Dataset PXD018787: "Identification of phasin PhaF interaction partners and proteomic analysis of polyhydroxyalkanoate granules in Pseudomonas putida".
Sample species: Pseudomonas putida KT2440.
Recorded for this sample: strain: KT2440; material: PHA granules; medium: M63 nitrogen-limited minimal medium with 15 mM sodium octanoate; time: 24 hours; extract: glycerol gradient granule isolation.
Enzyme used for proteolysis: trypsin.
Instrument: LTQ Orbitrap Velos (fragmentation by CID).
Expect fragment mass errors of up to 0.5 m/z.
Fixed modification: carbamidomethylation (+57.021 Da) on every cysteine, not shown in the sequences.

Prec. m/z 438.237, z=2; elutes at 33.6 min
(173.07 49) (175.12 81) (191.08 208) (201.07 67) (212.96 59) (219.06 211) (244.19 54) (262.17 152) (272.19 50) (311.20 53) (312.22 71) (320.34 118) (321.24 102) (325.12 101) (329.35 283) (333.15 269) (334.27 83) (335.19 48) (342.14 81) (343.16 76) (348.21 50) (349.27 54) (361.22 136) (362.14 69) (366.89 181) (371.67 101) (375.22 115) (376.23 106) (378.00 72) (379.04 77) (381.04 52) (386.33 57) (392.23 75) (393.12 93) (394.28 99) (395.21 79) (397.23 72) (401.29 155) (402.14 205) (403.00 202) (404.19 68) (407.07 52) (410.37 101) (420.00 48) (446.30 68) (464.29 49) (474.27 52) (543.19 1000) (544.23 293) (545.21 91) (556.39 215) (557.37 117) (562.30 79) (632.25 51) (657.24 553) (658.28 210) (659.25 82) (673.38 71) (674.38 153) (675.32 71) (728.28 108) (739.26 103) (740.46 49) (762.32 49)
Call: FANPAISR
Confidence: 0.99
Monoisotopic mass: 874.4661 Da | Intensity explained: 46% | Cleavages seen: 7 of 7 | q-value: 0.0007 | Species: Pseudomonas putida | Observed mass: 874.459 Da
What each peak is: y1 (175.12), y2 (262.17), y3 (375.22), y4 (446.30), y5 (543.19), y6 (657.24), y6^2+ (329.35), y7 (728.28), b2 (219.06), b3 (333.15), y2-H2O (244.19), b2-H2O (201.07), a2 (191.08), y5 M+1 (544.23), y6 M+1 (658.28)